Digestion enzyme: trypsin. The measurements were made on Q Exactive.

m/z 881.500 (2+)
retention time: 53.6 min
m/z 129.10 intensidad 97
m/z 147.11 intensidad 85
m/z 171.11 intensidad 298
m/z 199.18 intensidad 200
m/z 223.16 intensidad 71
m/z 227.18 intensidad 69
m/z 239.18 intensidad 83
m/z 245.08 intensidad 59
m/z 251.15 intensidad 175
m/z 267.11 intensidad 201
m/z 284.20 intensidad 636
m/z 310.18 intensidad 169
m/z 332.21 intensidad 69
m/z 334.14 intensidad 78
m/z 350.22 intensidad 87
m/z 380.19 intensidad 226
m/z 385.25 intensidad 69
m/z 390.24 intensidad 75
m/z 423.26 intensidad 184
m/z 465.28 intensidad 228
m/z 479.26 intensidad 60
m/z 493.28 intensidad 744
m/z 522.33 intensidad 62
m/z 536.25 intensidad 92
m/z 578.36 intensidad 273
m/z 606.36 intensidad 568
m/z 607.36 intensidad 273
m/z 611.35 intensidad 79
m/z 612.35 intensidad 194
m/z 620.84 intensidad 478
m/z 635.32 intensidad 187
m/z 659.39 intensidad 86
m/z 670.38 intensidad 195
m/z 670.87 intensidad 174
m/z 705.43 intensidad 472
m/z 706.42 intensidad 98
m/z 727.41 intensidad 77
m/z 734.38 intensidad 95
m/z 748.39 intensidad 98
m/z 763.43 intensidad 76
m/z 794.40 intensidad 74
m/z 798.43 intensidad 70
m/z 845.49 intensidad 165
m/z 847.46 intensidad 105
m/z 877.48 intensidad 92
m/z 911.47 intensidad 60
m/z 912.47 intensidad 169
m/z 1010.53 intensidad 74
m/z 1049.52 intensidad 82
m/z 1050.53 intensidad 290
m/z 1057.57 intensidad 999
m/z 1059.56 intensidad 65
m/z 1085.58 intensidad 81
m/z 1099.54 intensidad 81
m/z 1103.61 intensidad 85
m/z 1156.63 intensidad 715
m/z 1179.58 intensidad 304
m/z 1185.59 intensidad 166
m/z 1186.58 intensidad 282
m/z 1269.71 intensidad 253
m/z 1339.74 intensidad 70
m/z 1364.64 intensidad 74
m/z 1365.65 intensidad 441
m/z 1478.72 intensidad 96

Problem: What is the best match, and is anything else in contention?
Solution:
1. LLEHIVPDSVHVLYK	0.99

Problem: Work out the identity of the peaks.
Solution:
| m/z | ion |
|---|---|
| 1057.57 | y9 |
| 493.28 | b4 |
| 1156.63 | y10 |
| 606.36 | b5 |
| 620.84 | b11^2 |
| 705.43 | b6 |
| 578.36 | a5 |
| 1269.71 | y11 |
| 465.28 | a4 |
| 380.19 | int(LEH) |
| 267.11 | int(EH) |
| 199.18 | a2 |
| 670.38 | b12^2 |
| 635.32 | int(PDSVHV) |
| 423.26 | y3 |
| 251.15 | int(HI) |
| 310.18 | y2 |
| 845.49 | y7 |
| 129.10 | y1-18 |
| 536.25 | int(PDSVH) |
| 350.22 | int(HIV) |
| 659.39 | y5 |
| 1103.61 | b10 |
| 147.11 | y1 |
| 223.16 | int(HI-28) |
| 1339.74 | b12 |
| 227.18 | b2 |
| 522.33 | y4 |
| 479.26 | int(EHIV) |

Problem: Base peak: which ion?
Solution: m/z 1057.57 is due to y9, that is, the last 9 residues (PDSVHVLYK), charge 1+.

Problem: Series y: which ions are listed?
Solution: y1, y2, y3, y4, y5, y7, y9, y10 and y11.

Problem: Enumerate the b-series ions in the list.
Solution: b2, b4, b5, b6, b10, b11 and b12.